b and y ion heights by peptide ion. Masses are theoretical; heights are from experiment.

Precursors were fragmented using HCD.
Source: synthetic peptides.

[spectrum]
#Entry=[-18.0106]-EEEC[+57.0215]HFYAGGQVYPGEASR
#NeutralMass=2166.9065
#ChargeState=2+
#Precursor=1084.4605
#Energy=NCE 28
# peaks
175.119 = 50 = y1+
262.151 = 70 = y2+
333.188 = 140 = y3+
370.124 = 30 = b3+
519.252 = 70 = y5+
616.305 = 999 = y6+
667.214 = 450 = b5+
779.368 = 420 = y7+
814.282 = 529 = b6+
819.887 = 170 = y15++
878.437 = 110 = y8+
899.902 = 110 = y16++
964.423 = 40 = y17++
977.346 = 420 = b7+
1006.495 = 80 = y9+
1048.383 = 360 = b8+
1063.517 = 150 = y10+
1105.404 = 100 = b9+
1120.538 = 490 = y11+
1162.426 = 50 = b10+
1191.575 = 579 = y12+
1290.484 = 130 = b11+
1354.639 = 559 = y13+
1389.553 = 300 = b12+
1501.707 = 250 = y14+
1552.616 = 290 = b13+
1638.766 = 40 = y15+

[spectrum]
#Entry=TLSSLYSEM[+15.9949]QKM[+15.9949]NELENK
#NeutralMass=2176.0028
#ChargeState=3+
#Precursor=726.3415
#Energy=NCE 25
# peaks
215.139 = 190 = b2+
261.156 = 30 = y2+
302.171 = 40 = b3+
390.198 = 10 = y3+
503.282 = 10 = y4+
648.800 = 20 = y10++
713.321 = 20 = y11++
756.837 = 110 = y12++
838.369 = 270 = y13++
894.911 = 100 = y14++
938.427 = 180 = y15++
981.943 = 999 = y16++
1038.485 = 10 = y17++

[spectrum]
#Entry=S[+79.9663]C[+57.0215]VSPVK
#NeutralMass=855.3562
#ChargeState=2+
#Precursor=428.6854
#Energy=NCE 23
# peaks
147.113 = 180 = y1+
246.181 = 40 = y2+
328.036 = 110 = b2+
343.234 = 240 = y3+
345.186 = 120 = y6++
427.105 = 110 = b3+
430.266 = 999 = y4+
514.137 = 20 = b4+
529.334 = 989 = y5+
689.365 = 200 = y6+

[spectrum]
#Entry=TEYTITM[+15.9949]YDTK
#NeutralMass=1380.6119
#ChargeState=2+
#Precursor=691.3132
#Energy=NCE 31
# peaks
147.113 = 40 = y1+
231.098 = 999 = b2+
248.160 = 190 = y2+
363.187 = 80 = y3+
394.161 = 130 = b3+
444.213 = 20 = y7++
495.209 = 90 = b4+
526.251 = 150 = y4+
576.268 = 30 = y9++
673.286 = 150 = y5+
709.340 = 20 = b6+
774.334 = 599 = y6+
887.418 = 350 = y7+
988.466 = 420 = y8+
1151.529 = 440 = y9+

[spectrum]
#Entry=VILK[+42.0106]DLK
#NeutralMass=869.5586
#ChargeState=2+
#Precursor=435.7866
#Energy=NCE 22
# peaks
147.113 = 30 = y1+
213.160 = 330 = b2+
260.197 = 70 = y2+
326.244 = 20 = b3+
329.710 = 60 = y5++
375.224 = 20 = y3+
386.252 = 40 = y6++
545.329 = 110 = y4+
611.376 = 50 = b5+
658.413 = 999 = y5+
771.497 = 120 = y6+

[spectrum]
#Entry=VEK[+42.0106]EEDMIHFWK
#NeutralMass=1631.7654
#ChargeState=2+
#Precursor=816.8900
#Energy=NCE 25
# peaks
147.113 = 130 = y1+
229.118 = 120 = b2+
333.192 = 200 = y2+
399.224 = 310 = b3+
480.261 = 260 = y3+
528.266 = 130 = b4+
617.319 = 330 = y4+
657.309 = 70 = b5+
702.834 = 999 = y10++
730.404 = 90 = y5+
743.837 = 30 = b11++
767.356 = 330 = y11++
772.336 = 130 = b6+
861.444 = 140 = y6+
903.376 = 70 = b7+
976.471 = 210 = y7+
1016.461 = 80 = b8+
1105.514 = 280 = y8+
1153.519 = 200 = b9+
1234.556 = 420 = y9+
1300.588 = 150 = b10+
1404.662 = 190 = y10+
1486.667 = 80 = b11+

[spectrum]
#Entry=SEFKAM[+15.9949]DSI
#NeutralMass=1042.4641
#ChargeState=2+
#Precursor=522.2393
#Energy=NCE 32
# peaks
132.102 = 420 = y1+
217.082 = 999 = b2+
219.134 = 250 = y2+
334.161 = 30 = y3+
355.663 = 30 = b6++
364.150 = 90 = b3+
413.176 = 70 = b7++
456.692 = 70 = b8++
481.196 = 40 = y4+
492.245 = 40 = b4+
552.233 = 60 = y5+
563.282 = 140 = b5+
680.328 = 200 = y6+
710.318 = 160 = b6+
825.345 = 260 = b7+
827.397 = 649 = y7+
912.377 = 140 = b8+
956.439 = 20 = y8+

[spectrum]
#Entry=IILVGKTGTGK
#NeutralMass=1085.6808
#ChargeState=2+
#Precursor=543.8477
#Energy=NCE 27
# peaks
147.113 = 30 = y1+
204.134 = 20 = y2+
227.175 = 879 = b2+
305.182 = 10 = y3+
324.687 = 10 = y7++
340.259 = 400 = b3+
362.203 = 30 = y4+
374.222 = 60 = y8++
430.764 = 999 = y9++
439.328 = 60 = b4+
463.251 = 70 = y5+
487.306 = 320 = y10++
591.346 = 50 = y6+
648.367 = 649 = y7+
747.436 = 539 = y8+
860.520 = 949 = y9+
940.583 = 20 = b10+

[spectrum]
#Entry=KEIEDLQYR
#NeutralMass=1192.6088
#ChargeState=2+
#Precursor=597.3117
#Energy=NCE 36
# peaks
175.119 = 200 = y1+
258.145 = 110 = b2+
338.182 = 90 = y2+
371.229 = 90 = b3+
466.241 = 100 = y3+
500.271 = 20 = b4+
579.325 = 709 = y4+
615.298 = 40 = b5+
694.352 = 380 = y5+
728.383 = 20 = b6+
823.394 = 579 = y6+
856.441 = 10 = b7+
936.479 = 999 = y7+
1065.521 = 689 = y8+

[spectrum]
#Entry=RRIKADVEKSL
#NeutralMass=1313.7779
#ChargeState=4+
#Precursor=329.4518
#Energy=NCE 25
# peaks
132.102 = 90 = y1+
209.147 = 20 = b5+++
213.650 = 10 = b3++
219.134 = 50 = y2+
247.489 = 430 = b6+++
277.698 = 50 = b4++
280.512 = 40 = b7+++
288.174 = 20 = y5++
313.216 = 100 = b5++
323.526 = 20 = b8+++
347.229 = 140 = y3+
366.224 = 60 = b9+++
370.730 = 999 = b6++
395.235 = 330 = b10+++
420.264 = 160 = b7++
476.271 = 230 = y4+
484.785 = 470 = b8++
548.833 = 80 = b9++
575.340 = 40 = y5+

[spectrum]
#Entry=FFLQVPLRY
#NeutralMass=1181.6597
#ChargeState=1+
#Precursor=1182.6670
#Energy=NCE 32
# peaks
295.144 = 999 = b2+
338.182 = 124 = y2+
408.228 = 402 = b3+
536.287 = 536 = b4+
548.319 = 422 = y4+
635.355 = 175 = b5+
647.388 = 62 = y5+

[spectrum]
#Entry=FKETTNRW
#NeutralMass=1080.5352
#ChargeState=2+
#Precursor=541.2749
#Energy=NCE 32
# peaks
276.171 = 130 = b2+
361.198 = 10 = y2+
405.213 = 90 = b3+
439.230 = 10 = b7++
467.741 = 220 = y7++
475.241 = 30 = y3+
576.289 = 100 = y4+
677.337 = 340 = y5+
806.379 = 999 = y6+
934.474 = 50 = y7+

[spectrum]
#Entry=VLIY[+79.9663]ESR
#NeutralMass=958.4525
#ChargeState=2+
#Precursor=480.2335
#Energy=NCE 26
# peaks
175.119 = 10 = y1+
213.160 = 330 = b2+
262.151 = 60 = y2+
326.244 = 20 = b3+
374.157 = 300 = y5++
391.194 = 40 = y3+
430.699 = 280 = y6++
634.223 = 390 = y4+
747.307 = 999 = y5+
860.391 = 160 = y6+